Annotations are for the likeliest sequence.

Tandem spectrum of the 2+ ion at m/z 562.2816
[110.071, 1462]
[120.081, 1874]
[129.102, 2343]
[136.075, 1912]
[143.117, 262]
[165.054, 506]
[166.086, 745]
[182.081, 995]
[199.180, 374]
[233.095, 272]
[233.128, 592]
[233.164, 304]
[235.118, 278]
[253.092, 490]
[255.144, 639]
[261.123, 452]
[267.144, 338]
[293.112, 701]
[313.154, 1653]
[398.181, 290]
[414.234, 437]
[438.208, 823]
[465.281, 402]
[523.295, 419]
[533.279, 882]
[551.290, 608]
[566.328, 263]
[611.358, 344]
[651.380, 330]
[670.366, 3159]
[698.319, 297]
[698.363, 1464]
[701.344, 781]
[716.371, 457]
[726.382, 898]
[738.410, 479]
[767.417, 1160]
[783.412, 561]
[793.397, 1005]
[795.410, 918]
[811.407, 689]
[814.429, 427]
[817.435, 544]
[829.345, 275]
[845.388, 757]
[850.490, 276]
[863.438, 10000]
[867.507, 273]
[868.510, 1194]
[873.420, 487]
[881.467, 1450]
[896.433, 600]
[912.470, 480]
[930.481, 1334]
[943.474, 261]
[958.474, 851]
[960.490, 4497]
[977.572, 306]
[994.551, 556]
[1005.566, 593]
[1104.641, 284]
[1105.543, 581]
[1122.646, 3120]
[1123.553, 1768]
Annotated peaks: y1 (166.086), y2 (313.154), y5 (611.358), y6 (726.382), y7 (863.438), y8 (960.490), b2 (261.123), b3 (398.181), b6 (698.319), b7 (811.407), b8 (958.474), b7-H2O (793.397), a2 (233.128), a7 (783.412), a8 (930.481), p (1123.553), internal PH (235.118), internal HD (253.092), internal DGKI (414.234), internal HDGK (438.208), immonium H (110.071), immonium F (120.081), immonium Y (136.075)
Possible identities:
* YPHDGKIFF (prob. 99%)
Mass error: -1.1 ppm
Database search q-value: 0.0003
Neutral mass: 1122.549 Da

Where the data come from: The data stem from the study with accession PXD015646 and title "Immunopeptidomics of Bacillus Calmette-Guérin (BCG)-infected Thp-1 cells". Sample details: organism: Homo sapiens infected with Mycobacterium bovis BCG; strain: THP-1; material: macrophage-like cells (PMA-differentiated); treatment: infection with BCG-GFP; extract: HLA class I-bound peptides (W6/32 immunoprecipitation); fraction: pooled odd HPLC fractions. Note that the peptides were measured with no protease digestion. Instrument: Orbitrap Fusion Lumos.